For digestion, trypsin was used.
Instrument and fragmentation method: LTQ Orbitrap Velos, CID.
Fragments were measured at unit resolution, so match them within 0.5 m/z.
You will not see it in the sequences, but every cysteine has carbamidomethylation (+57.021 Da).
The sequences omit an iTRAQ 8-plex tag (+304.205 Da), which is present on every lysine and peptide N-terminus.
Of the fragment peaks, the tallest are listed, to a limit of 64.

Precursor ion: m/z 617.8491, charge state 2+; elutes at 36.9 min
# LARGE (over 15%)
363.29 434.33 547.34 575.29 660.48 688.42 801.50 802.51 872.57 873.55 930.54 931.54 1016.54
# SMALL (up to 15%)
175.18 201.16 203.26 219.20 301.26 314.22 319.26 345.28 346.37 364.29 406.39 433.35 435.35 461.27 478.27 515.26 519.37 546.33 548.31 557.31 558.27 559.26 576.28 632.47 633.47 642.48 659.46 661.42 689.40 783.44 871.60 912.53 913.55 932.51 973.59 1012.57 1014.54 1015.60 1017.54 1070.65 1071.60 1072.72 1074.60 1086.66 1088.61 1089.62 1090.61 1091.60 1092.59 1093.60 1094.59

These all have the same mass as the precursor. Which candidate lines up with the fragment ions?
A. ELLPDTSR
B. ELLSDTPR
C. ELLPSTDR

A fits best. The matched b and y ions number 11 for A, 7 for B and 8 for C.

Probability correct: 99%
Matched peaks: y1 175.18, y3-H2O 345.28, y3 363.29, y3 isotope 364.29, a1 406.39, b1 434.33, b1 isotope 435.35, y4-NH3 461.27, y4 478.27, a2 519.37, b2 547.34, b2 isotope 548.31, y5-H2O 557.31, y5-NH3 558.27, y5-NH3 isotope 559.26, y5 575.29, y5 isotope 576.28, a3 632.47, b3-H2O 642.48, b3 660.48, b3 isotope 661.42, y6 688.42, y6 isotope 689.40, y7-H2O 783.44, y7 801.50, y7 isotope 802.51, b5 872.57, b5 isotope 873.55, b6 973.59